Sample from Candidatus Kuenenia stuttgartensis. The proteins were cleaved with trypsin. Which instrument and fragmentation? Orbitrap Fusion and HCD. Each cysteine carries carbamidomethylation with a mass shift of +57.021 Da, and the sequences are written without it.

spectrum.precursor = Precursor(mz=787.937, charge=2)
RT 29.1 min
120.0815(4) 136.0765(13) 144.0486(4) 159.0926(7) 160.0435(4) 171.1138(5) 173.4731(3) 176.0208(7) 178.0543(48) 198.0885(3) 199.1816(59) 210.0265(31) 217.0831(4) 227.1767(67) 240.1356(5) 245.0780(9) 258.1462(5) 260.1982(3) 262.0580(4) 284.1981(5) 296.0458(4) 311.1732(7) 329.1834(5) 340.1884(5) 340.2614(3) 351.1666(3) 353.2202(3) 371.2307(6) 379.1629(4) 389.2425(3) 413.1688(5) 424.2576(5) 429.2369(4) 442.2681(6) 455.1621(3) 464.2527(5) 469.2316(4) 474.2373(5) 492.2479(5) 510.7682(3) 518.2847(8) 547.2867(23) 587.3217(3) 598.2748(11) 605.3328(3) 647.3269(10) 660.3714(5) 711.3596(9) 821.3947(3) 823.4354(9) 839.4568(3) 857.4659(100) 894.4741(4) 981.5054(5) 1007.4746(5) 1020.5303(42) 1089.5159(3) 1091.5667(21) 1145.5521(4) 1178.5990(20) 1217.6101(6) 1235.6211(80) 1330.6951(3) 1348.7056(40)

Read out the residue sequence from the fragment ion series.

The 2+ precursor ion, m/z 787.937, has neutral mass 1573.859 Da.

y ions in order from the C-terminus, measured from water plus a proton (19.018):
y2 260.1982: +241.1804 = a gap that may be K + L/I (this step gives no order)
y3 389.2425: +129.0443 = E
y4 518.2847: +129.0422 = E
y5 647.3269: +129.0422 = E
y7 857.4659: +210.1390 = a gap that may be L/I + P (this step gives no order)
y8 1020.5303: +163.0644 = Y
y9 1091.5667: +71.0364 = A
y10 1178.5990: +87.0323 = S
y11 1235.6211: +57.0221 = G
y12 1348.7056: +113.0845 = L/I
From the last y ion to the whole peptide (MH+): 226.16 = maybe L/I + L/I

The b ions, taken from the N-terminus, build up from a proton (1.007):
b2 227.1767: +226.1694 = maybe L/I + L/I
b3 340.2614: +113.0847 = L/I

These steps get as far as {226.1694}LGSAY{210.1390}EEE{241.1804}, leaving the gaps open. Any L could be I.

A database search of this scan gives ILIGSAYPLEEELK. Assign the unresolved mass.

Gap 226.1694 -> IL (226.168)
Gap 210.1390 -> PL (210.137)
Gap 241.1804 -> LK (241.179)
Total: 1573.860 Da calculated, 1573.859 Da from the precursor.

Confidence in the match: firm
Matched peaks: y(2) 260.1982, y(3) 389.2425, y(4) 518.2847, y(5) 647.3269, y(7) 857.4659, y(7)²⁺ 429.2369, y(8) 1020.5303, y(8)²⁺ 510.7682, y(9) 1091.5667, y(10) 1178.5990, y(11) 1235.6211, y(12) 1348.7056, b(2) 227.1767, b(3) 340.2614, y(3)-H2O 371.2307, y(7)-H2O 839.4568, y(11)-H2O 1217.6101, y(12)-H2O 1330.6951, a(2) 199.1816, internal-IG 171.1138, internal-IGS-H2O 240.1356, internal-IGS 258.1462, internal-LIG 284.1981, internal-IGSA 329.1834, internal-PLE 340.1884, internal-GSAY 379.1629, internal-PLEE 469.2316, internal-PLEEE 598.2748, internal-PLEEEL 711.3596, immonium Y 136.0765